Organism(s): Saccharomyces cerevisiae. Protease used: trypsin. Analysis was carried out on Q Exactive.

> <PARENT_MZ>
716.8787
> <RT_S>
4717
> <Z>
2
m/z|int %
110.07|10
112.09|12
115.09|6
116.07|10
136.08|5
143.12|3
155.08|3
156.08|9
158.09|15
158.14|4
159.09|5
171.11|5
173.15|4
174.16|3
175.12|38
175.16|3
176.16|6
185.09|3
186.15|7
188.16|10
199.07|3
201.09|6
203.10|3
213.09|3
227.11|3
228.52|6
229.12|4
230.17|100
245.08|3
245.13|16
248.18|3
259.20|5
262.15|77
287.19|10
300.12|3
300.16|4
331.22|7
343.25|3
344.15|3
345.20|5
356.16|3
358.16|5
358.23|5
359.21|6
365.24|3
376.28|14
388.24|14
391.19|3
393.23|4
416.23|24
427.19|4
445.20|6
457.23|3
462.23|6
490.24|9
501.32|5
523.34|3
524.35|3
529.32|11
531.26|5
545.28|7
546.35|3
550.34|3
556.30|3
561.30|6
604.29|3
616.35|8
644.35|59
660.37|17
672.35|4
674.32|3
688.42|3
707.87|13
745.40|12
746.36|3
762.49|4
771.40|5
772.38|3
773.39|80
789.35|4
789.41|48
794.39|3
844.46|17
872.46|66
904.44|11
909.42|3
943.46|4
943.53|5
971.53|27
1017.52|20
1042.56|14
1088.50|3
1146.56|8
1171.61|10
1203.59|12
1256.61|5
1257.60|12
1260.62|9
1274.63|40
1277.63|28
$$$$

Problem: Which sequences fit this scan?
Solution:
* (tmt)-GELDEVVAESR - 99%

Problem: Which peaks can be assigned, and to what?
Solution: [(112.09, "immonium R-NH3"), (143.12, "internal VA-CO"), (158.09, "y1-NH3"), (171.11, "internal VA"), (175.12, "y1"), (201.09, "internal AE"), (229.12, "internal LD"), (230.17, "cleaved tag"), (245.08, "internal DE"), (245.13, "y2-NH3"), (259.20, "a1"), (262.15, "y2"), (287.19, "b1"), (300.16, "internal VAE"), (344.15, "internal DEV"), (358.16, "internal ELD"), (388.24, "a2"), (391.19, "y3"), (416.23, "b2"), (445.20, "y4-NH3"), (457.23, "internal LDEV"), (462.23, "y4"), (501.32, "a3"), (529.32, "b3"), (561.30, "y5"), (616.35, "a4"), (644.35, "b4"), (660.37, "y6"), (707.87, "precursor-H2O^2"), (745.40, "a5"), (771.40, "y7-H2O"), (772.38, "y7-NH3"), (773.39, "b5"), (789.41, "y7"), (844.46, "a6"), (872.46, "b6"), (904.44, "y8"), (943.53, "a7"), (971.53, "b7"), (1017.52, "y9"), (1042.56, "b8"), (1146.56, "y10"), (1171.61, "b9")]

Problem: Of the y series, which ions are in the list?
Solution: y1, y2, y3, y4, y5, y6, y7, y8, y9 and y10.

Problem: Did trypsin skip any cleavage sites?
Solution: None.

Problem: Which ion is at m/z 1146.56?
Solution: Ion: y10. m/z: 1146.56. Corresponds to the last 10 residues (ELDEVVAESR), charge 1+.